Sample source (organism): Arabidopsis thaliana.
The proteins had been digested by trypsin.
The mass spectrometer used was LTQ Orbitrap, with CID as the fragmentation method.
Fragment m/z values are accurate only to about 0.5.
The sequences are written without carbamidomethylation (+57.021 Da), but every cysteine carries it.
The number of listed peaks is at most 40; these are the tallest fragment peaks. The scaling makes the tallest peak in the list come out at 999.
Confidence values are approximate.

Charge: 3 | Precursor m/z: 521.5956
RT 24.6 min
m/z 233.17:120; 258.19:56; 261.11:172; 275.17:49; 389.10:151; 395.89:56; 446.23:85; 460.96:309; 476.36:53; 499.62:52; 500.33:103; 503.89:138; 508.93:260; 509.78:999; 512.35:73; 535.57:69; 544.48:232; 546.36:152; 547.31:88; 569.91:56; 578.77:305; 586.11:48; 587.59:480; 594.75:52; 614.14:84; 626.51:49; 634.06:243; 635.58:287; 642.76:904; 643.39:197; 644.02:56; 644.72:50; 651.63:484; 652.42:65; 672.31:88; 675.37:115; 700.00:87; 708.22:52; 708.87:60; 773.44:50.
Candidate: FLQGPETDQATVQ[Deamidated]K (0.70) or FLQGPETDQ[Deamidated]ATVQK (0.20)
The doubt is over which residue is modified.
Peak annotations for the first candidate:
mz,ion
233.17,a2+
258.19,y2-H2O+
261.11,b2+
389.10,b3+
395.89,y7++
446.23,b4+ or y8++
476.36,y4+
508.93,b9++
544.48,b10++
547.31,y5+
578.77,y11-H2O++
587.59,y11++
594.75,b11++
635.58,b12-H2O++
642.76,y12-H2O++
651.63,y12++
672.31,b6+
675.37,y6+
700.00,b13-H2O++ or y13-NH3++
773.44,b7+